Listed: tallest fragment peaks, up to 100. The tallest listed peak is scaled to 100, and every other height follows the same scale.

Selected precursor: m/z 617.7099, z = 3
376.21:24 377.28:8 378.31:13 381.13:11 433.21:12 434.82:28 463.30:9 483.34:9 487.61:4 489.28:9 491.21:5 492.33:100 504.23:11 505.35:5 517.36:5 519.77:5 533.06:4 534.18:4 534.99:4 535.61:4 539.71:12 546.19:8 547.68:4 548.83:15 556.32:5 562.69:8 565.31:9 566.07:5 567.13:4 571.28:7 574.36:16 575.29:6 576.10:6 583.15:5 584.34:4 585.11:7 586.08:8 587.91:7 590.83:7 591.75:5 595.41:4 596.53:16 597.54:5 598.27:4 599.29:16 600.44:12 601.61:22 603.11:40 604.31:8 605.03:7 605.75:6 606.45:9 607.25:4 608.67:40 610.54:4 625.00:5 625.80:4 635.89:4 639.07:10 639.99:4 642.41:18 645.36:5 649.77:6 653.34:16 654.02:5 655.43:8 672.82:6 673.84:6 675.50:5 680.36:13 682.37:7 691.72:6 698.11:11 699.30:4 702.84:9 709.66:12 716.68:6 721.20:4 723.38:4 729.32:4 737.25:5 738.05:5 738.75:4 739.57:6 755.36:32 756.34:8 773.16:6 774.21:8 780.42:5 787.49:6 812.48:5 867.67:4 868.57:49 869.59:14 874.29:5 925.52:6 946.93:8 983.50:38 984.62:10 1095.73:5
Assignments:
mz,ion
433.21,y_3 +EER
546.19,y_4 +L
603.11,y_5 +G
983.50,y_8 +PLK(+42.01)
492.33,y_8++
548.83,y_9++ +L
571.28,b_3 +(+229.16)-VLE
642.41,b_4 +A
868.57,b_6 +LL
653.34,b_10++
596.53,y_10-H2O++
434.82,y_7-H2O++ or b_6++
483.34,b_7++ or y_8-H2O++
539.71,b_8++ or y_9-H2O++
755.36,b_5 or y_6-H2O
869.59,b_6 iso1
984.62,y_8 iso1
Candidate: (+229.16)-VLEALLPLK(+42.01)GLEER, very strong, 99%
Modified residues: a TMT 6/10/11-plex tag on the N-terminus and acetylation on K9 | Elemental formula: C82[13C]4H148N19[15N]O24 | Calculated mass: 1850.1080 Da | Precursor error: -0.1 ppm | Matched intensity: 41% | Cleavages seen: 7 of 13 | From protein: Fatty acid synthase (FASN, P49327) | Organism: Homo sapiens | Stretches of unproven order: V1-E3, P7-K9, E12-R14

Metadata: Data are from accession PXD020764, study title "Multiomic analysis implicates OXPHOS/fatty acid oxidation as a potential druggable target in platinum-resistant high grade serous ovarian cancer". The sample was prepared from Homo sapiens. Experimental condition: material: cells; health: high grade serous ovarian cancer; extract: acetyl-lysine peptide enrichment (acetylome); multiplexed conditions: cell line pairs (platinum-sensitive and resistant), carboplatin 8 h, 24 h or vehicle, plus bridge channel. The peptides come from proteins digested with trypsin. Spectra from Orbitrap Fusion, fragmentation method CID. Expect fragment mass errors of up to 0.5 m/z.